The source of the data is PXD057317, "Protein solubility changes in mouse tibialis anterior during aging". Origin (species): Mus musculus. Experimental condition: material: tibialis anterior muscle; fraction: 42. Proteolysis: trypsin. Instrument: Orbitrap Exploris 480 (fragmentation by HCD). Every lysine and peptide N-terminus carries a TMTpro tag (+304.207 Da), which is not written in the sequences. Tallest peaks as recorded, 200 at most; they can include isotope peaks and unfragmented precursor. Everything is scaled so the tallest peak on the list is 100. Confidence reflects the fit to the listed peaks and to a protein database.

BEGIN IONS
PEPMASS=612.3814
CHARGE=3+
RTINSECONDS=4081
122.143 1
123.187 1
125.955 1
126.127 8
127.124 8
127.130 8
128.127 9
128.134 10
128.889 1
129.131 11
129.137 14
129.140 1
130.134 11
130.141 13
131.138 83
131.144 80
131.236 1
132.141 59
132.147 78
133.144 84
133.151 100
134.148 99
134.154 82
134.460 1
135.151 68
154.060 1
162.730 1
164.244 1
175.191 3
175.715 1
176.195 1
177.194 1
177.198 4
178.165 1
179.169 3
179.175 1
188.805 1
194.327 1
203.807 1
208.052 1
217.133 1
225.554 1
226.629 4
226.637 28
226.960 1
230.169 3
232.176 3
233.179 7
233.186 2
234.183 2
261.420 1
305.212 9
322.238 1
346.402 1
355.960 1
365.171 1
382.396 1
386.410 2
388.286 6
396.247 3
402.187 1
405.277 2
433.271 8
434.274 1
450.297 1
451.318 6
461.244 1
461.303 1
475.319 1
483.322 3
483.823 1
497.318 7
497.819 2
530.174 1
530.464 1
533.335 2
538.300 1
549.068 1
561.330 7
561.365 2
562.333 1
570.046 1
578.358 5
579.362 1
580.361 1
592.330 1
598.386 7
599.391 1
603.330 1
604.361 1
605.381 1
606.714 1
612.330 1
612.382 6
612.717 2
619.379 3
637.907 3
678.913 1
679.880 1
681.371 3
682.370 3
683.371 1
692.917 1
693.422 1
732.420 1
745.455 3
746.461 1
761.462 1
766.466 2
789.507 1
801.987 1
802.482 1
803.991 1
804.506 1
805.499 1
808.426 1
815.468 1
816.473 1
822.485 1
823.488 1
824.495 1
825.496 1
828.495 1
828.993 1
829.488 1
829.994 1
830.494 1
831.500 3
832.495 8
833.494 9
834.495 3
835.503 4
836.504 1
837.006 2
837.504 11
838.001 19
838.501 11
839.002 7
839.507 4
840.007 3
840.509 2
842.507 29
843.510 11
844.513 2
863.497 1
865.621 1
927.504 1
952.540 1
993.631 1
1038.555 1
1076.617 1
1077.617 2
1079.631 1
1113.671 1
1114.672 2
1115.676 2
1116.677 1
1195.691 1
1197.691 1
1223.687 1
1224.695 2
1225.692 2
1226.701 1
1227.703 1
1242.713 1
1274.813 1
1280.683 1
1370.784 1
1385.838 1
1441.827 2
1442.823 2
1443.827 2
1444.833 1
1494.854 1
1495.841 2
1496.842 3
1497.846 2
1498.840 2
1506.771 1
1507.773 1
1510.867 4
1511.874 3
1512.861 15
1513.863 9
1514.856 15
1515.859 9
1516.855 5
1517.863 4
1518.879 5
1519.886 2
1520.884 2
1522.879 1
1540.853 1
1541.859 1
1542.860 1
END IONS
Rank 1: QQKPFFK (prob. 0.99)
Calculated mass: 1834.1287 Da
Intensity explained: 73%
Bond coverage: 6 of 6
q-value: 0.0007
Source protein: Titin (Ttn, A2ASS6)
Residues: 1706-1712
Neutral mass: 1834.122 Da
Residues the ladder does not order: none
Explained peaks: 126.127: tag reporter, 127.124: tag reporter, 127.130: tag reporter, 128.127: tag reporter, 128.134: tag reporter, 129.131: tag reporter, 129.137: tag reporter, 129.140: tag reporter, 130.134: tag reporter, 130.141: tag reporter, 131.138: tag reporter, 131.144: tag reporter, 132.141: tag reporter, 132.147: tag reporter, 133.144: tag reporter, 133.151: tag reporter, 134.148: tag reporter, 134.154: tag reporter, 135.151: tag reporter, 305.212: cleaved tag, 405.277: a1, 433.271: b1, 434.274: b1+i, 451.318: y1, 497.318: b3²⁺, 497.819: b3²⁺+i, 533.335: a2, 561.330: b2, 562.333: b2+i, 598.386: y2, 599.391: y2+i, 612.382: precursor³⁺, 612.717: precursor³⁺+i, 619.379: b5²⁺, 637.907: y5²⁺, 692.917: b6²⁺, 693.422: b6²⁺+i, 745.455: y3, 746.461: y3+i, 824.495: y4-H2O, 825.496: y4-H2O+i, 842.507: y4, 843.510: y4+i, 844.513: y4+2i, 993.631: b3, 1274.813: y5, 1385.838: y6-NH3